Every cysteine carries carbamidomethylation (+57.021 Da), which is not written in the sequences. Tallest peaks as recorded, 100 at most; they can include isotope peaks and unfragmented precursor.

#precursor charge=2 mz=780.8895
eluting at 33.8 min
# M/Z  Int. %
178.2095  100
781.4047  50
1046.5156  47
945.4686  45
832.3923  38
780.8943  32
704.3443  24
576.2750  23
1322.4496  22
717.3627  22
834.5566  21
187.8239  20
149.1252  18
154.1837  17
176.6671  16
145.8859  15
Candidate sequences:
1. GAGSK(gg)TLQQNAESR (probable)
Modified residues: a diglycine remnant of ubiquitin on K5
Theoretical neutral mass: 1559.7652 Da
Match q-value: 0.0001
Observed mass: 1559.764 Da
Fragment matches:
  576.2750 y(5)
  704.3443 y(6)
  832.3923 y(7)
  945.4686 y(8)
  1046.5156 y(9)
  780.8943 p 2+

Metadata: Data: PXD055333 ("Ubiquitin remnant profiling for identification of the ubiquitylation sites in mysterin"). The specimen is from Homo sapiens. Conditions of this sample: strain: HEK293T; material: cells; genotype: mysterin RING finger mutant (H4014N) overexpression; extract: K-ε-GG ubiquitin remnant peptide enrichment. Digest: trypsin. Acquisition: HCD on Orbitrap Fusion Lumos.